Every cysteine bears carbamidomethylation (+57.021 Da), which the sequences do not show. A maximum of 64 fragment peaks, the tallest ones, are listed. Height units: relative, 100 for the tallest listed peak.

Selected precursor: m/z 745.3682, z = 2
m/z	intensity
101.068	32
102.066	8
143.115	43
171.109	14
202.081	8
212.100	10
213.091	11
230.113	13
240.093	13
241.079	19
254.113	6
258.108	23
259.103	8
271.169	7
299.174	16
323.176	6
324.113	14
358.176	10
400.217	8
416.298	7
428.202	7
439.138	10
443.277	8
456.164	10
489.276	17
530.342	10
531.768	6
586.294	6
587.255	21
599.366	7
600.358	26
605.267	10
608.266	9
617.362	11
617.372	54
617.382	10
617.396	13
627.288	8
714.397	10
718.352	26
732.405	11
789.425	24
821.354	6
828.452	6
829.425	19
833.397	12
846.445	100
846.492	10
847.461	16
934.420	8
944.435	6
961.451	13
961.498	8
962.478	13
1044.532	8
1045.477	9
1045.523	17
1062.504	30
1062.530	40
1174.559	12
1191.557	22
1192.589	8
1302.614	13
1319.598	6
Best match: GLQETDGGDSNRLK (near certain, 99%)
Mods: none
Chemical formula: C59H100N20O25
Theoretical neutral mass: 1488.7168 Da
Error: +3.4 ppm
Observed mass: 1488.722 Da
Stretches of unproven order: G1-L2, R12-K14
Peak annotations:
101.068	32	?
102.066	8	?
143.115	43	?
171.109	14	?
202.081	8	int SN
212.100	10	?
213.091	11	?
230.113	13	int QE-CO
240.093	13	?
241.079	19	?
254.113	6	?
258.108	23	int QE
259.103	8	?
271.169	7	?
299.174	16	b3
323.176	6	?
324.113	14	?
358.176	10	?
400.217	8	?
416.298	7	y3
428.202	7	?
439.138	10	?
443.277	8	?
456.164	10	?
489.276	17	?
530.342	10	y4
531.768	6	y10²⁺
586.294	6	?
587.255	21	?
599.366	7	y5-H2O
600.358	26	y5-NH3
605.267	10	?
608.266	9	?
617.362	11	?
617.372	54	y5
617.382	10	?
617.396	13	?
627.288	8	?
714.397	10	y6-H2O
718.352	26	?
732.405	11	y6
789.425	24	y7
821.354	6	?
828.452	6	?
829.425	19	y8-NH3
833.397	12	?
846.445	100	y8
846.492	10	?
847.461	16	?
934.420	8	?
944.435	6	y9-NH3
961.451	13	y9
961.498	8	?
962.478	13	?
1044.532	8	?
1045.477	9	y10-NH3
1045.523	17	?
1062.504	30	?
1062.530	40	y10
1174.559	12	?
1191.557	22	y11
1192.589	8	?
1302.614	13	y12-NH3
1319.598	6	y12

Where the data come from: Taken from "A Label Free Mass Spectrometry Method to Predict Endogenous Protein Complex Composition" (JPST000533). Taxonomy: Arabidopsis thaliana. Leaf soluble proteins enriched by differential centrifugation, RuBisCO depleted, native SEC or mixed-bed IEX fractionation; fractions acetone precipitated, urea denatured, trypsin digested; label-free LC-MS/MS on TripleTOF 5600 (profiling) or Q Exactive (mutant SEC, CoIP). Peptides were produced with trypsin as the protease.